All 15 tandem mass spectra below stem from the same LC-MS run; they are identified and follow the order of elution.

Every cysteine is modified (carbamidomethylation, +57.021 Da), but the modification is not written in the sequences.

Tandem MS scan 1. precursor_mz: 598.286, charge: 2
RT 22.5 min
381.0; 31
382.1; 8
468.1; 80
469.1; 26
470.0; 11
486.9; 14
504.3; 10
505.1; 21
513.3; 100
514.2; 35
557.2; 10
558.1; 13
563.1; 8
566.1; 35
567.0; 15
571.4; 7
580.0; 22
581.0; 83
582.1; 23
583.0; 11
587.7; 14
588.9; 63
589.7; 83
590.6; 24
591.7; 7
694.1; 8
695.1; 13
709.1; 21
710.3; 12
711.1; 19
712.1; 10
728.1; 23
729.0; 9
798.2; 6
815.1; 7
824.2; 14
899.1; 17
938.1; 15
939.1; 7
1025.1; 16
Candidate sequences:
* GLSNDQISSM(ox)K [99%]
Share of listed intensity explained: 63%
Fragment matches:
y3: 381.0
y3 iso1: 382.1
y4: 468.1
y4 iso1: 469.1
b5: 486.9
y9++: 513.3
y5-H2O: 563.1
y5: 581.0
y5 iso1: 582.1
parent-H2O++: 588.9
y6: 709.1
y6 iso1: 710.3
b7-NH3: 711.1
b7-NH3 iso1: 712.1
b7: 728.1
b7 iso1: 729.0
b8-NH3: 798.2
b8: 815.1
y7: 824.2
y8: 938.1
y8 iso1: 939.1
y9: 1025.1

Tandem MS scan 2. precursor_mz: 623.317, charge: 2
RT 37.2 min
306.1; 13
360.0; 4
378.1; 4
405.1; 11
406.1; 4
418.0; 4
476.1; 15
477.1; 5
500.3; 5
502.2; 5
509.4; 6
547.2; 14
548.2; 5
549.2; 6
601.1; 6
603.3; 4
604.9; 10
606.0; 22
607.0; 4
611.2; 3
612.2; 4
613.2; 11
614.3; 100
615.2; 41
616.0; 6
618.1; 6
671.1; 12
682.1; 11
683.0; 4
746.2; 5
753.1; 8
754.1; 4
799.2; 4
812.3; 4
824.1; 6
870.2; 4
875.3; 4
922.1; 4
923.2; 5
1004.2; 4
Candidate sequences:
* QLEEQAAAVMR [99%]
Share of listed intensity explained: 60%
Fragment matches:
y2: 306.1
y3: 405.1
y3 iso1: 406.1
y4: 476.1
y4 iso1: 477.1
y5: 547.2
y5 iso1: 548.2
y6-NH3: 601.1
b5-NH3: 611.2
parent-H2O++: 614.3
y6: 618.1
a6: 671.1
b6-NH3: 682.1
b6-NH3 iso1: 683.0
y7: 746.2
b7-NH3: 753.1
b7-NH3 iso1: 754.1
b8-NH3: 824.1
y8: 875.3

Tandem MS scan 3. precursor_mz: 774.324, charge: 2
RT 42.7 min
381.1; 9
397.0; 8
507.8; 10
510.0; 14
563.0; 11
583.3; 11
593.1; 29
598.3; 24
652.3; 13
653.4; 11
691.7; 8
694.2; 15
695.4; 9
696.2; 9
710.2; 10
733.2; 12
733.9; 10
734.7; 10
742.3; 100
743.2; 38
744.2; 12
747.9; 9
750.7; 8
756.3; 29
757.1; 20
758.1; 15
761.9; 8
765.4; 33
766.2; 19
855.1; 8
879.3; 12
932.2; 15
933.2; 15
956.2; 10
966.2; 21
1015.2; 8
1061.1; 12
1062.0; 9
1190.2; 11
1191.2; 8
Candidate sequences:
* M(ox)PLEDSYWESM(ox)K [90%]
Share of listed intensity explained: 20%
Fragment matches:
y3: 381.1
y4: 510.0
y10++: 652.3
y11-H2O++: 691.7
y5: 696.2
parent-H2O++: 765.4
y8: 1061.1
y8 iso1: 1062.0
y9: 1190.2
y9 iso1: 1191.2

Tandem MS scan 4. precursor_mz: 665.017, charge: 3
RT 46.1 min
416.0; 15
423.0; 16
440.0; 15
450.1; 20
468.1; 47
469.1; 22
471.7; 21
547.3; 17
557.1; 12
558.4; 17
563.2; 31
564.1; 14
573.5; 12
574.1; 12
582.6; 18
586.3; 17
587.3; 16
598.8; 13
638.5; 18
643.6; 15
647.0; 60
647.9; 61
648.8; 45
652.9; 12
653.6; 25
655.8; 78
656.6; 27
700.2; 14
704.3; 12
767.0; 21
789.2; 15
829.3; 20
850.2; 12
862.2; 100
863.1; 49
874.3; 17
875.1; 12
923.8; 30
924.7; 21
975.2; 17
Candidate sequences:
* AINAAHVEAESAENGIGLVK [90%]
Share of listed intensity explained: 17%
Fragment matches:
b11++: 547.3
y6: 586.3
b13-H2O++: 638.5
b13++: 647.0
y7: 700.2
b14++: 704.3
b19++: 923.8

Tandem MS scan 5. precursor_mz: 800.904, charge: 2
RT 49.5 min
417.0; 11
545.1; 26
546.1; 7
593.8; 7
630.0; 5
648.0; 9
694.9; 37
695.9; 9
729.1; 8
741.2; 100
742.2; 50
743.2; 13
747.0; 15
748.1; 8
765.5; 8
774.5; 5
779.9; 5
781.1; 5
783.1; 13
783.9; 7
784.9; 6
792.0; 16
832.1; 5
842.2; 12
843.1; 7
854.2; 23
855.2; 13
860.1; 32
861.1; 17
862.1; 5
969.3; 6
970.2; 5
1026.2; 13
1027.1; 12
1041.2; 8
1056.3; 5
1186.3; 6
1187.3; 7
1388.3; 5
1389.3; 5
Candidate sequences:
* VLSDCGDLPVQEIR [99%]
Share of listed intensity explained: 78%
Fragment matches:
y3: 417.0
y4: 545.1
y4 iso1: 546.1
y10++: 593.8
y12++: 694.9
b7-H2O: 729.1
y6: 741.2
y6 iso1: 742.2
b7: 747.0
b7 iso1: 748.1
parent-H2O++: 792.0
a8: 832.1
b8-H2O: 842.2
b8-H2O iso1: 843.1
y7: 854.2
y7 iso1: 855.2
b8: 860.1
b8 iso1: 861.1
y8: 969.3
y9: 1026.2
b10: 1056.3
y10: 1186.3
y12: 1388.3
y12 iso1: 1389.3

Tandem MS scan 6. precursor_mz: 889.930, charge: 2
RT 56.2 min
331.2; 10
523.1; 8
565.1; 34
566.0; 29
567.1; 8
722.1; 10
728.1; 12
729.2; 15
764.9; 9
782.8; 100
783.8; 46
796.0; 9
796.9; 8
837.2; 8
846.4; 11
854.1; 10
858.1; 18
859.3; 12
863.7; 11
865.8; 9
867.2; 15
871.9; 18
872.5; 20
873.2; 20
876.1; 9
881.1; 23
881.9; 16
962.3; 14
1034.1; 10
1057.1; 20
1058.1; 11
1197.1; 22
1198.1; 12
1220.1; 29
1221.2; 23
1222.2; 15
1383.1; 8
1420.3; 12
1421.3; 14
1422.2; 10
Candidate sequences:
* STGISLYYEM(ox)TDAALK [90%]
Share of listed intensity explained: 23%
Fragment matches:
y3: 331.2
b7: 722.1
y7: 764.9
y15++: 846.4
b8-H2O: 867.2
y8-H2O: 876.1
y9: 1057.1
y9 iso1: 1058.1
y10: 1220.1
y10 iso1: 1221.2
y12: 1420.3

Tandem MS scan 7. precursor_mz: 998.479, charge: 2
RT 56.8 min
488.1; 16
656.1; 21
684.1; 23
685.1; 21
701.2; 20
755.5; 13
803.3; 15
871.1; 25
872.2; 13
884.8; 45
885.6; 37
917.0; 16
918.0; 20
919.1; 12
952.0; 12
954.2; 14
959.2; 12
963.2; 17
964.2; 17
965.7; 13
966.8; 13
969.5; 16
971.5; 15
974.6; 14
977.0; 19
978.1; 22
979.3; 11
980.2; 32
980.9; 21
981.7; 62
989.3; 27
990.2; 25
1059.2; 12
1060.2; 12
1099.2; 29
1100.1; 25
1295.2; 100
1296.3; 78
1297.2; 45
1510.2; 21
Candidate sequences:
* QVYGGPVPVVEGEDYTMR [90%]
Share of listed intensity explained: 45%
Fragment matches:
b5-NH3: 488.1
b7-NH3: 684.1
y5: 685.1
b7: 701.2
y15++: 803.3
y7: 871.1
y7 iso1: 872.2
y16++: 884.8
parent-H2O++: 989.3
y9: 1099.2
y9 iso1: 1100.1
y11: 1295.2
y11 iso1: 1296.3

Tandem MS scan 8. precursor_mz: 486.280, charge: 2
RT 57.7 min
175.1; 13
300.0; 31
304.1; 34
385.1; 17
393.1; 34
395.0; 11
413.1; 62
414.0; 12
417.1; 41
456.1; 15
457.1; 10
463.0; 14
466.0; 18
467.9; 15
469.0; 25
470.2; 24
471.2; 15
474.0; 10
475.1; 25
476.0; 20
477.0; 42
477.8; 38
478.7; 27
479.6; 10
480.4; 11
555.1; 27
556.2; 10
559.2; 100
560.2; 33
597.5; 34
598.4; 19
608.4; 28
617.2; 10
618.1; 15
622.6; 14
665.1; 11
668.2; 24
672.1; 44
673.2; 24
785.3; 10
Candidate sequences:
* ADILAALER [99%]
Share of listed intensity explained: 58%
Fragment matches:
y1: 175.1
b3: 300.0
y2: 304.1
a4: 385.1
y7++: 393.1
b4-H2O: 395.0
b4: 413.1
b4 iso1: 414.0
y3: 417.1
parent-H2O++: 477.0
b6: 555.1
b6 iso1: 556.2
y5: 559.2
y5 iso1: 560.2
b7: 668.2
y6: 672.1
y6 iso1: 673.2
y7: 785.3

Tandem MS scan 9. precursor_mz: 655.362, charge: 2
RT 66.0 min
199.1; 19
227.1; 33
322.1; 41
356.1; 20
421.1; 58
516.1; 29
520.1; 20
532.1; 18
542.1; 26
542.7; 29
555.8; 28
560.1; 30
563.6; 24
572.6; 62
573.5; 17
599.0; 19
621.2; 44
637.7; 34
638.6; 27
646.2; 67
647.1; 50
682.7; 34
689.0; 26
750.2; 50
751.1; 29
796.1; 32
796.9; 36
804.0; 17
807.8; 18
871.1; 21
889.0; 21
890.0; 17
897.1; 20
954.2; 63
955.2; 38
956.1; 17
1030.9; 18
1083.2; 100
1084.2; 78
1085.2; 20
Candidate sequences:
* IIEGFETVVFR [99%]
Share of listed intensity explained: 58%
Fragment matches:
a2: 199.1
b2: 227.1
y2: 322.1
b3: 356.1
y3: 421.1
y4: 520.1
b5-H2O or y9++: 542.1
b5: 560.1
y10++: 599.0
y5: 621.2
parent-H2O++: 646.2
b6: 689.0
y6: 750.2
y6 iso1: 751.1
y7: 897.1
y8: 954.2
y8 iso1: 955.2
y9: 1083.2
y9 iso1: 1084.2

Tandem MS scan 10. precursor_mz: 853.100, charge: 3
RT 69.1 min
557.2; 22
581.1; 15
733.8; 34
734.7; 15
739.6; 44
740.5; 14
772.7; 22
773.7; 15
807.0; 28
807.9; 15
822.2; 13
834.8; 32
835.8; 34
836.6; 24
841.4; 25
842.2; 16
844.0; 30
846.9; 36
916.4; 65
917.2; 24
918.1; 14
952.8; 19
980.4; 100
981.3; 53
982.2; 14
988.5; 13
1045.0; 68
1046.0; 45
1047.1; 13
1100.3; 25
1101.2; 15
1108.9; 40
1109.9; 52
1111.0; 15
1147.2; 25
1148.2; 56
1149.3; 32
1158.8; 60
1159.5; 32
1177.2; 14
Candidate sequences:
* QLVQEGALTALASVADSSQEHFQK [90%]
Share of listed intensity explained: 27%
Fragment matches:
y17++: 916.4
y19++: 980.4
y20++: 1045.0
y21++: 1108.9
y22++: 1158.8

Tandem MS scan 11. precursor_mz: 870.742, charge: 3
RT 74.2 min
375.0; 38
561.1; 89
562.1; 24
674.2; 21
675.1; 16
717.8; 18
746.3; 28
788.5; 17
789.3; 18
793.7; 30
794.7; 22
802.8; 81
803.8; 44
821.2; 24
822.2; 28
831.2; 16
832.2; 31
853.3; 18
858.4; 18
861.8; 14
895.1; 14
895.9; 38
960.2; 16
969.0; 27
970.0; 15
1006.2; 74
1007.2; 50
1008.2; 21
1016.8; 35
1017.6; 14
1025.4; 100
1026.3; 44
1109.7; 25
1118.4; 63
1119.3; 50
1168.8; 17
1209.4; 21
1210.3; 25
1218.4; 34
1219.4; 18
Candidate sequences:
* YHPDM(ox)PAFESDQGIGQFLWTVR [90%]
Share of listed intensity explained: 65%
Fragment matches:
y3: 375.0
y4: 561.1
y4 iso1: 562.1
y5: 674.2
b12++: 717.8
b13++: 746.3
b14-H2O++: 793.7
b14++: 802.8
y6: 821.2
b15-H2O++: 822.2
b15++: 831.2
b16++: 895.1
b17-NH3++ or b17-H2O++: 960.2
b17++: 969.0
y8: 1006.2
y8 iso1: 1007.2
b18++: 1025.4
b19-NH3++ or b19-H2O++: 1109.7
b19++: 1118.4
b20++: 1168.8
b21-H2O++: 1209.4
b21++: 1218.4

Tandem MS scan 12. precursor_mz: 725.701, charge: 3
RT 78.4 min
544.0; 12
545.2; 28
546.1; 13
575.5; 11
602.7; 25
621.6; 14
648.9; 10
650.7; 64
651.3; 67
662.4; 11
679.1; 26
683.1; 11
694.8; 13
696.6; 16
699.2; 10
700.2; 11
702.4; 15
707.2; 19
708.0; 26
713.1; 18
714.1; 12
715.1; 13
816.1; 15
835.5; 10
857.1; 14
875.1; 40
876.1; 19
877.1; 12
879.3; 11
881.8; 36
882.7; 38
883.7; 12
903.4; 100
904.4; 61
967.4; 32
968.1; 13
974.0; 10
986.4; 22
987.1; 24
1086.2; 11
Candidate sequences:
* GLGGSGDPAYPGGPLFNPLGFGK [90%]
Share of listed intensity explained: 8%
Fragment matches:
b15++: 648.9
y13++: 651.3

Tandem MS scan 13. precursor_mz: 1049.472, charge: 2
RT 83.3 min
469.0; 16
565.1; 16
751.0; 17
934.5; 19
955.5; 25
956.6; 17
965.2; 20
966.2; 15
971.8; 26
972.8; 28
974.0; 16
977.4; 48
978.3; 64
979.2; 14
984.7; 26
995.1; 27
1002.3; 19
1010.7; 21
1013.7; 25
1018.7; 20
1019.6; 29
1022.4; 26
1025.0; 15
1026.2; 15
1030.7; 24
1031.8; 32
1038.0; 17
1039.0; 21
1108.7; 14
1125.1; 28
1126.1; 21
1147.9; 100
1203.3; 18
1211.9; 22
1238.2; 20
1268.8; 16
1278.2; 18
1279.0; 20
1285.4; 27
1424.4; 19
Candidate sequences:
* WDVASDDALCTLQEAFEK [90%]
Share of listed intensity explained: 14%
Fragment matches:
y6: 751.0
y8: 965.2
y8 iso1: 966.2
y9: 1125.1
y9 iso1: 1126.1
y10: 1238.2
y12: 1424.4

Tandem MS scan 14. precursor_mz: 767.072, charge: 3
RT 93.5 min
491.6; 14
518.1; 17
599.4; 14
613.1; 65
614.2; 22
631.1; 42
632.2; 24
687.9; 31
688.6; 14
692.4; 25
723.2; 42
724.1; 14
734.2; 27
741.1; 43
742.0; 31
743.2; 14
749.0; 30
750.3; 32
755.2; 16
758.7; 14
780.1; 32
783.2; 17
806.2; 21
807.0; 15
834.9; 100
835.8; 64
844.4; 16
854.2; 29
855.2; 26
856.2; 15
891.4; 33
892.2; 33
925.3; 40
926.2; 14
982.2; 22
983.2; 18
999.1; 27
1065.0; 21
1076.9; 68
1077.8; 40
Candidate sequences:
* GISFLLGDLDASQGALQYFGVK [99%]
Share of listed intensity explained: 64%
Fragment matches:
y9++: 491.6
b5: 518.1
y11++: 599.4
y5: 613.1
y5 iso1: 614.2
b6: 631.1
b14++: 687.9
y13++: 692.4
b15++ or y6-H2O: 723.2
y6: 741.1
y14++: 749.0
b16++: 780.1
y15++: 806.2
y16++: 834.9
y7: 854.2
y17++: 891.4
y8: 925.3
y8 iso1: 926.2
y9: 982.2
b19++: 999.1
y20++: 1065.0
b21++: 1076.9

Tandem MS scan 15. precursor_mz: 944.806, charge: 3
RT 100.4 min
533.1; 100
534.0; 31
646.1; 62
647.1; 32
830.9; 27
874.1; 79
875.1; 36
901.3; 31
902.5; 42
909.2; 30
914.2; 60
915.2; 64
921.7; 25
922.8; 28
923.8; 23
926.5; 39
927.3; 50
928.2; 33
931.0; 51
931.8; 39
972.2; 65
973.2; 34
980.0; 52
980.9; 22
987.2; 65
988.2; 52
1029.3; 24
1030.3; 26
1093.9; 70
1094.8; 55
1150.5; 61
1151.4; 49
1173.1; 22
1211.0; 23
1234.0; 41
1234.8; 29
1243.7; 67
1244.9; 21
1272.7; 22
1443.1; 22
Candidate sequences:
* AYLPVTDVLGGEEVDTWIDILNEDR [90%]
Share of listed intensity explained: 55%
Fragment matches:
y4: 533.1
y4 iso1: 534.0
y5: 646.1
y5 iso1: 647.1
b16++: 830.9
y7: 874.1
y7 iso1: 875.1
y15++: 902.5
b17-H2O++: 914.2
y16-H2O++: 921.7
y16++: 931.0
b9: 972.2
b9 iso1: 973.2
b18++: 980.0
y8 or y17++: 987.2
b10: 1029.3
b20++: 1093.9
b21++: 1150.5
y9: 1173.1

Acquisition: The digestion used trypsin. Fragmentation = CID. Expect fragment mass errors of up to 0.5 m/z.